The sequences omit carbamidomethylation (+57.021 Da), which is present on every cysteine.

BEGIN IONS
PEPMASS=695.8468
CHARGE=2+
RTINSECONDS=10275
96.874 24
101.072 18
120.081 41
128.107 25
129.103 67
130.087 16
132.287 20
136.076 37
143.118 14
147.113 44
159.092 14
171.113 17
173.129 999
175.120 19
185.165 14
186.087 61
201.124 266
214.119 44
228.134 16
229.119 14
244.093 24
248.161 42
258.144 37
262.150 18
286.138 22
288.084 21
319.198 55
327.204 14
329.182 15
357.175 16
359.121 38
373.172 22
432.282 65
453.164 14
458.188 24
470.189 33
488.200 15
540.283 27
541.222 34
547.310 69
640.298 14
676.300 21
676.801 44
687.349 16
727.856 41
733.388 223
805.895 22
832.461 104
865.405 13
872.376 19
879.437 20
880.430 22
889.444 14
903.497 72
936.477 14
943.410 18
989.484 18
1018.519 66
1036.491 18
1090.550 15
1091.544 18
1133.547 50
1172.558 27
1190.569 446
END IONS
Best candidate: SIGDDAVWDLATK, 99%
Mods: none
Monoisotopic mass: 1389.6776 Da
Cleavages seen: 11 of 12
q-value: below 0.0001
Neutral mass: 1389.679 Da
Explained peaks:
m/z 147.113: y1
m/z 248.161: y2
m/z 319.198: y3
m/z 432.282: y4
m/z 547.310: y5
m/z 733.388: y6
m/z 832.461: y7
m/z 903.497: y8
m/z 1018.519: y9
m/z 1133.547: y10
m/z 1190.569: y11
m/z 201.124: b2
m/z 258.144: b3
m/z 373.172: b4
m/z 488.200: b5
m/z 129.103: y1-H2O
m/z 130.087: y1-NH3
m/z 1172.558: y11-H2O
m/z 470.189: b5-H2O
m/z 541.222: b6-H2O
m/z 640.298: b7-H2O
m/z 173.129: a2
m/z 143.118: internal IG-CO
m/z 171.113: internal IG
m/z 229.119: internal DL
m/z 286.138: internal IGD
m/z 288.084: internal GDD
m/z 359.121: internal GDDA
m/z 159.092: imm. W

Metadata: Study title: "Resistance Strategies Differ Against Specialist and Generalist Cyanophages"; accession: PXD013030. The peptides result from digestion with trypsin. Fragmentation by HCD; spectra measured on Q Exactive.